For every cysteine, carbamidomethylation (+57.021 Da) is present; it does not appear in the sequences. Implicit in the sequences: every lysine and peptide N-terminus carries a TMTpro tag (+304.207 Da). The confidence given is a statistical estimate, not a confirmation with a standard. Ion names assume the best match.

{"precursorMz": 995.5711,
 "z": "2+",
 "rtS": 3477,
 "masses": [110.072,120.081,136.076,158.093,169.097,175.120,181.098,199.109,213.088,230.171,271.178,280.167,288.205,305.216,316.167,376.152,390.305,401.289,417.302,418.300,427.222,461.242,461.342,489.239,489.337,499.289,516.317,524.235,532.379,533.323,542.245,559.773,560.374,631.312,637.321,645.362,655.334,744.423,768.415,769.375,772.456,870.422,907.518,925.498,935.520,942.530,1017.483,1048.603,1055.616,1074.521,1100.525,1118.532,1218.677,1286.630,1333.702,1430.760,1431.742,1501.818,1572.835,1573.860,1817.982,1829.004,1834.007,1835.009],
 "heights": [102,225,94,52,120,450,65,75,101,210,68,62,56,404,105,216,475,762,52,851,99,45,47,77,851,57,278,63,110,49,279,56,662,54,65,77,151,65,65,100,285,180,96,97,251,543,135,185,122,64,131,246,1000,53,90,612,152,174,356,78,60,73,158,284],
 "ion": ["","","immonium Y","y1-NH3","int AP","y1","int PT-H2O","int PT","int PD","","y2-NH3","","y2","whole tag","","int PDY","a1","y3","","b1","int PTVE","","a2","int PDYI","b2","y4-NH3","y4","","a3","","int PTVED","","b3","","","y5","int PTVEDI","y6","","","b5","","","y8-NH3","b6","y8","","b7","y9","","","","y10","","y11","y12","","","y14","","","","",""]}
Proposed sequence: IAAPDYIPTVEDILR 99%
Modified residues: only the fixed ones
Elemental formula: C85[13C]7H149N19[15N]2O27
Calculated monoisotopic mass: 1989.1107 Da
Bonds covered: 13 of 14
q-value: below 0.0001
Protein match: Guanine nucleotide-binding protein G(z) subunit alpha (Gnaz, O70443)
Organism: Mus musculus

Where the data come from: Sample species: Mus musculus. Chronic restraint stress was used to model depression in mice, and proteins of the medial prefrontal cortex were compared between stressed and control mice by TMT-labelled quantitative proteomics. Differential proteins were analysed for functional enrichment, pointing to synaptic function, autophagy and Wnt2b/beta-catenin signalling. Sample conditions: material: medial prefrontal cortex. The proteins were cleaved with trypsin. Instrument = Orbitrap Fusion Lumos.